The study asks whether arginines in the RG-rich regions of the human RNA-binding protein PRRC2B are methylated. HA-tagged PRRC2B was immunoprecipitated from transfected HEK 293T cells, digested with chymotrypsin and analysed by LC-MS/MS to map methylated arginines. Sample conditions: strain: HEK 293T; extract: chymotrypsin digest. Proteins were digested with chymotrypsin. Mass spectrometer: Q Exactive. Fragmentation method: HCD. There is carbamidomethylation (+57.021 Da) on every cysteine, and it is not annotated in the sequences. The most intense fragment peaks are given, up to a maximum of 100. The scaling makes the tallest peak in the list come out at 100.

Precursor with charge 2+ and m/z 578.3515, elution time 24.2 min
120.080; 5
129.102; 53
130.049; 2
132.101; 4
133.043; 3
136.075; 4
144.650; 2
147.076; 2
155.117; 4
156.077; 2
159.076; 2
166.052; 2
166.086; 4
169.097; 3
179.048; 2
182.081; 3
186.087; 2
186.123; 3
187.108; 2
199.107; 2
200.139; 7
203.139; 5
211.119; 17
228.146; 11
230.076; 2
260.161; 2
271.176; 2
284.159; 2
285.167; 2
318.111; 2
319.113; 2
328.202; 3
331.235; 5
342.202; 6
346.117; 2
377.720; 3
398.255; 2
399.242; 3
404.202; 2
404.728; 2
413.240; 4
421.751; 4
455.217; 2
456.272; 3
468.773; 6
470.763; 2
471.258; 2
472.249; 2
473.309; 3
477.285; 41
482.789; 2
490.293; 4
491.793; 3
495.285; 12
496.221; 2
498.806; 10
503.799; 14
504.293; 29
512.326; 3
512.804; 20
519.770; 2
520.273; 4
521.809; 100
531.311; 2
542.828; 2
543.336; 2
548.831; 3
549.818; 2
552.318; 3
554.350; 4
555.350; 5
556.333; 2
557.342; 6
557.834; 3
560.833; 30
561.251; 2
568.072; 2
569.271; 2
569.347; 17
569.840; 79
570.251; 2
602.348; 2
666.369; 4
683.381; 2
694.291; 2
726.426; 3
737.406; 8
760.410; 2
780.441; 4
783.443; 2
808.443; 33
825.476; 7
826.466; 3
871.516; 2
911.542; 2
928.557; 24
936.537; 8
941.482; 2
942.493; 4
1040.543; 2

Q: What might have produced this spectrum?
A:
1) ARGIREAAKAL, secure, 99%

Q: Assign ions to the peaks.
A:
y1 132.101
y2 203.139
y3 331.235
y5 473.309
y6 602.348
y9 928.557
y10^2 542.828
b2 228.146
b3 285.167
b4 398.255
b5 554.350
b6^2 342.202
b7^2 377.720
b8 825.476
b8^2 413.240
b9^2 477.285
b10^2 512.804
y9-17^2 456.272
b2-17 211.119
b6-17 666.369
b7-17 737.406
b8-17 808.443
b8-17^2 404.728
b9-17 936.537
b9-17^2 468.773
b10-18^2 503.799
b10-17^2 504.293
precursor-18^2 569.347
precursor-17^2 569.840
internal AK 200.139
internal AAK 271.176

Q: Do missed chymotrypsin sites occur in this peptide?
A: No.